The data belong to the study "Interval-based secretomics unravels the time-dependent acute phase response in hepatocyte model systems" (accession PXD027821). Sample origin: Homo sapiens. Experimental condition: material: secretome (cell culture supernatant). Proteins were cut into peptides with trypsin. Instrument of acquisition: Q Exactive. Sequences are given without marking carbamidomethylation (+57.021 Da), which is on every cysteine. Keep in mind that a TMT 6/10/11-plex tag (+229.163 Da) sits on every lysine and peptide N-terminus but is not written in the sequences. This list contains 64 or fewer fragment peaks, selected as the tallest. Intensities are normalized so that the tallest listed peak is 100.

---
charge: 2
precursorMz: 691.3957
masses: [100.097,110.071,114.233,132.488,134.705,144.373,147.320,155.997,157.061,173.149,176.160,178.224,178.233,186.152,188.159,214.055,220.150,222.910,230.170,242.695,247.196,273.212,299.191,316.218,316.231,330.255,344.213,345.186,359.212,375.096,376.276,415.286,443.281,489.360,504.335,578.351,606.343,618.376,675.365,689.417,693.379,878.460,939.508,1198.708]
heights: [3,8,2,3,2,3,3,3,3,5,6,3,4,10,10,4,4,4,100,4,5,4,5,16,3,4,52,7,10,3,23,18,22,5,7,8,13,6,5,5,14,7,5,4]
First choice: NVYSANQK 99%
Modified residues: only the fixed ones
Chemical formula: C55[13C]8H102N14[15N]2O18
Mass error: +0.1 ppm
Share of listed intensity explained: 69%
Backbone bonds with an ion: 7 of 7
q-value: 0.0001
Neutral mass: 1380.777 Da
Interpreted peaks:
m/z 376.276: y1
m/z 504.335: y2
m/z 618.376: y3
m/z 689.417: y4
m/z 939.508: y6
m/z 344.213: b1
m/z 443.281: b2
m/z 606.343: b3
m/z 693.379: b4
m/z 878.460: b6
m/z 675.365: b4-H2O
m/z 316.218: a1
m/z 415.286: a2
m/z 578.351: a3
m/z 230.170: tag ion